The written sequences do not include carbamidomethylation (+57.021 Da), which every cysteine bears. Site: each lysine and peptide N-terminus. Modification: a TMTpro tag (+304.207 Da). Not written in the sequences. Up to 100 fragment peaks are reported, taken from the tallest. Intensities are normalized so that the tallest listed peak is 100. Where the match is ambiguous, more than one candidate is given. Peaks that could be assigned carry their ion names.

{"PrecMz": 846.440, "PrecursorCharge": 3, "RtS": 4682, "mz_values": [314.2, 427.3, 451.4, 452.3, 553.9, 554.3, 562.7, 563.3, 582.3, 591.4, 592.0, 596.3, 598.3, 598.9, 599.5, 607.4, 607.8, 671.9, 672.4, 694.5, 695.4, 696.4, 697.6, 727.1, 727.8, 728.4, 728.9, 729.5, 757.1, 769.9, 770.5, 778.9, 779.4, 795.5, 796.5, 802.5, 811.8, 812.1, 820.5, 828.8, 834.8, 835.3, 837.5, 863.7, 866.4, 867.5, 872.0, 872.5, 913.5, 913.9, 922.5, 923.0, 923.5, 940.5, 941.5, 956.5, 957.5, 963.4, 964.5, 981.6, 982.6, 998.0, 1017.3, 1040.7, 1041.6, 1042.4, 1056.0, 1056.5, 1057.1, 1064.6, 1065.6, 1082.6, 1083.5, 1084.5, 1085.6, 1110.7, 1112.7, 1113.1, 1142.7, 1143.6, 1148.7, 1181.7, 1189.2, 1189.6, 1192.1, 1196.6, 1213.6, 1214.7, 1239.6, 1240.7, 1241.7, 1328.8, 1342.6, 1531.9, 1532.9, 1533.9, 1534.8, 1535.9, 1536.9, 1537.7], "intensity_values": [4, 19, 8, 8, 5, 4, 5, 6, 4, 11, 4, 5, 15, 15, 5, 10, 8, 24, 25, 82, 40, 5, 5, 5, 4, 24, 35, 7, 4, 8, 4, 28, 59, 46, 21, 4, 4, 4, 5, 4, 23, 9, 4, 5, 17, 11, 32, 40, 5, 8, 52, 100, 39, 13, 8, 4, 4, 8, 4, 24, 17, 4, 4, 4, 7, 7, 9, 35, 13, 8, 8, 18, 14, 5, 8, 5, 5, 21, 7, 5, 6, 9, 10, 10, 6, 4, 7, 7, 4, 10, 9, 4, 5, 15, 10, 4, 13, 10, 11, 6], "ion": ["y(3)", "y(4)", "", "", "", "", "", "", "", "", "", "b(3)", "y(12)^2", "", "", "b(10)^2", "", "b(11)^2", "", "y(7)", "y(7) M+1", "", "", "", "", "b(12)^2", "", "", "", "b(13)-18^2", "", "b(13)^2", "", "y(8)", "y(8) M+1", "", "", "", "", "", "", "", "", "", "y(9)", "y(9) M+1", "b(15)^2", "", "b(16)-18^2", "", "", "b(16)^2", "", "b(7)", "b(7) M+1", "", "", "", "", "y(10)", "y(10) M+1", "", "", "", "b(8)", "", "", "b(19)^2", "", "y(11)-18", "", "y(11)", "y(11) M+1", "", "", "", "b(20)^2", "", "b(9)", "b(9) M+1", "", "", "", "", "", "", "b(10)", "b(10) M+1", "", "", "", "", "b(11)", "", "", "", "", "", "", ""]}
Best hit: GYATGSVTTAELTDATPAVLASH
Probability: 0.99
Molecular formula: C104[13C]7H178N26[15N]2O39; Share of listed intensity explained: 49%; Backbone bonds with an ion: 13 of 22; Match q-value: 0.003; Neutral mass: 2536.298 Da; Termini: one end was not made by the enzyme

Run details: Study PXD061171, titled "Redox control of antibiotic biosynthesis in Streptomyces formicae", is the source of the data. The analysed material came from Streptomyces formicae. Sample details: material: whole-cell biomass; medium: SFM agar; time: 5 days growth. The enzyme used for digestion was trypsin. Instrument used: Orbitrap Eclipse. Fragmentation used: CID. Fragment tolerance: 0.5 m/z.